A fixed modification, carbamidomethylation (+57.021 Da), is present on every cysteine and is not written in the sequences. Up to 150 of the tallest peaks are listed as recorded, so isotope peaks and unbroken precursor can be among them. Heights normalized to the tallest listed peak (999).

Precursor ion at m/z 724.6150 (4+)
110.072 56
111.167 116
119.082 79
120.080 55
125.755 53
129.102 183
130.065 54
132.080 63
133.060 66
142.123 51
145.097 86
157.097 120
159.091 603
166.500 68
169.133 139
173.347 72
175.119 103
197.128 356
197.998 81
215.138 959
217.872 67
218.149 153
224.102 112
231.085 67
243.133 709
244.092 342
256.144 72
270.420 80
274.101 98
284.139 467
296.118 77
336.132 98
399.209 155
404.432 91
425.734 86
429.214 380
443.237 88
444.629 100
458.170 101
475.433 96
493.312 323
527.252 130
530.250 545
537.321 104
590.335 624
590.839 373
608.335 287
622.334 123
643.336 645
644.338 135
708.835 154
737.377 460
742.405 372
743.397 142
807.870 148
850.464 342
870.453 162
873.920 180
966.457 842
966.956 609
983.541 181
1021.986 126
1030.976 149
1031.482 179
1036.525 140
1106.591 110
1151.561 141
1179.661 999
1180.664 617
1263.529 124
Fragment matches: 175.119 = y(1), 399.209 = y(3), 530.250 = y(4), 643.336 = y(5), 742.405 = y(6), 870.453 = y(7), 983.541 = y(8), 1179.661 = y(10), 590.335 = y(10)²⁺, 157.097 = b(2), 527.252 = b(5), 622.334 = b(6)-H2O, 129.102 = a(2), 274.101 = internal ASD, 110.072 = H immonium, 159.091 = W immonium, 590.839 = y(10)²⁺ M+1, 644.338 = y(5) M+1, 1180.664 = y(10) M+1
Candidates:
  VGSPWIDQMTQTASDVPVLQVIMHSR (confidence 90%)
Mods: none; Formula: C126H203N35O39S2; Monoisotopic mass: 2894.4419 Da; Precursor error: -3.8 ppm; Matched intensity: 38%; Bond coverage: 10 of 25; Organism: Homo sapiens

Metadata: Sampled organism(s): Homo sapiens. Protease: trypsin. Fragmentation used: HCD.